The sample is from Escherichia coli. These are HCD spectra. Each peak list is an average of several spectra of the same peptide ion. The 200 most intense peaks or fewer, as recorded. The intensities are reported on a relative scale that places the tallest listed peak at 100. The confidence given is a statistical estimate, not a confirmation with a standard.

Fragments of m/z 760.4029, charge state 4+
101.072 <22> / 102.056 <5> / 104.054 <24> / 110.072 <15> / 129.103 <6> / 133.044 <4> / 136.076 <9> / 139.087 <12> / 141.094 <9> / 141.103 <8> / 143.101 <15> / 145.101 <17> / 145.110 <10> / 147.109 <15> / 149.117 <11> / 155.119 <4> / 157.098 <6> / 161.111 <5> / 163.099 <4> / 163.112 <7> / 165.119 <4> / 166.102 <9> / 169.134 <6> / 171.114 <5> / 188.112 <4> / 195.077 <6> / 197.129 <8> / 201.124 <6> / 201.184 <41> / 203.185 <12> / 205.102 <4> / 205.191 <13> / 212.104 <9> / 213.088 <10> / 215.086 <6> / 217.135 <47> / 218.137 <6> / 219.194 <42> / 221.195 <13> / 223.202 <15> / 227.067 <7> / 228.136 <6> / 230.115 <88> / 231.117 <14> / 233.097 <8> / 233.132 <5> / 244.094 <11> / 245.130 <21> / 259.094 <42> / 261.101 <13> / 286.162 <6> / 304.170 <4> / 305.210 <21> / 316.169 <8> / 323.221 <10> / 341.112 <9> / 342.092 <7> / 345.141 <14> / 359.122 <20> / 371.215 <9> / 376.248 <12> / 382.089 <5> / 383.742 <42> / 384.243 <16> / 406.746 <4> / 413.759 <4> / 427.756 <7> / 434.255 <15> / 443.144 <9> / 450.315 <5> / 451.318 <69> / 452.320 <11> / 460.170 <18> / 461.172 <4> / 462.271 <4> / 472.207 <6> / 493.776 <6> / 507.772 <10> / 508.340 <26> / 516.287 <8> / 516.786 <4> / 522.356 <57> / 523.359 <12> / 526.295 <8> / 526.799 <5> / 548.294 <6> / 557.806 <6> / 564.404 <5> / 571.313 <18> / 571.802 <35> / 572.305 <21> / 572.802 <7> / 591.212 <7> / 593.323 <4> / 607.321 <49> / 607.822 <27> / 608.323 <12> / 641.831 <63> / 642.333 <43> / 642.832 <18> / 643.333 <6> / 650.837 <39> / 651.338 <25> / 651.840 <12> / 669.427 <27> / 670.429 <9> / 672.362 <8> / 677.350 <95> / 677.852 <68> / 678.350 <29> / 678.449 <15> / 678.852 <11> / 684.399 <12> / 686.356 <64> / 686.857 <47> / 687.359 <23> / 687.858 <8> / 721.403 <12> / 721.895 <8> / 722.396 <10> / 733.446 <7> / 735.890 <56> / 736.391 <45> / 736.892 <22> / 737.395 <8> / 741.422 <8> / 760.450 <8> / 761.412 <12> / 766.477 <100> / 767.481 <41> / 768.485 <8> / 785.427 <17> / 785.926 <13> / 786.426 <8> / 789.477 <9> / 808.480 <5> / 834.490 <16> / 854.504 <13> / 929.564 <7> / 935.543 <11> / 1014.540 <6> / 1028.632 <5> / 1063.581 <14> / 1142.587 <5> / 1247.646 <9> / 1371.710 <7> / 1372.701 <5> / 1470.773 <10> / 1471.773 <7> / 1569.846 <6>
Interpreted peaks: y1 +K[iTRAQ8plex] at 451.318, y2 +A at 522.356, y3 +F at 669.427, y4 +P at 766.477, y4^2+ at 383.742, b1 +[iTRAQ8plex]-E at 434.255, b2 +H at 571.313, b2^2+ at 286.162, b3 +L at 684.399, b4 +G at 741.422, b4^2+ at 371.215, b5 +L at 854.504, b5^2+ at 427.756, b6 +C[Carbamidomethyl] at 1014.540, b6^2+ at 507.772, b7 +Q at 1142.587, b7^2+ at 571.802, b8^2+ +A at 607.321, b9^2+ +S at 650.837, b10 +A at 1371.710, b10^2+ at 686.356, b11 +V at 1470.773, b11^2+ at 735.890, b12 +V at 1569.846, b12^2+ at 785.427, b9-H2O^2+ at 641.831, b10-H2O^2+ at 677.350, int. LG at 171.114, int. MT-CO at 205.102, int. TQ-H2O at 212.104, int. MT-H2O at 215.086, int. PF-CO at 217.135, int. TQ at 230.115, int. VM at 231.117, int. MT at 233.097, int. QD at 244.094, int. PF at 245.130, int. PFA at 316.169, int. TQD at 345.141, int. QDD at 359.122, int. TQDD at 460.170, int. QDDL at 472.207, immonium Q at 101.072, immonium E at 102.056, immonium M at 104.054, immonium H at 110.072, immonium C(cam) at 133.044, tag ion at 305.210, int. PF-CO isotope at 218.137, y4^2+ isotope at 384.243, y1 isotope at 452.320, int. TQDD isotope at 461.172, y2 isotope at 523.359, b7^2+ isotope at 572.305, b7^2+ 2nd isotope at 572.802, b8^2+ isotope at 607.822, b8^2+ 2nd isotope at 608.323, b9-H2O^2+ isotope at 642.333, b9-H2O^2+ 2nd isotope at 642.832, b9-H2O^2+ 3rd isotope at 643.333, b9^2+ isotope at 651.338, b9^2+ 2nd isotope at 651.840, y3 isotope at 670.429, b10-H2O^2+ isotope at 677.852, b10-H2O^2+ 2nd isotope at 678.350, b10-H2O^2+ 3rd isotope at 678.852, b10^2+ isotope at 686.857, b10^2+ 2nd isotope at 687.359, b10^2+ 3rd isotope at 687.858, b11^2+ isotope at 736.391, b11^2+ 2nd isotope at 736.892, b11^2+ 3rd isotope at 737.395, y4 isotope at 767.481, y4 2nd isotope at 768.485, b12^2+ isotope at 785.926, b12^2+ 2nd isotope at 786.426, b10 isotope at 1372.701, b11 isotope at 1471.773
Candidate: [iTRAQ8plex]-EHLGLC[Carbamidomethyl]QASAVVMTQDDLPFAK[iTRAQ8plex] - 0.99
Molecular formula: C119[13C]14H216N34[15N]2O40S2 | Protein's organism: Escherichia coli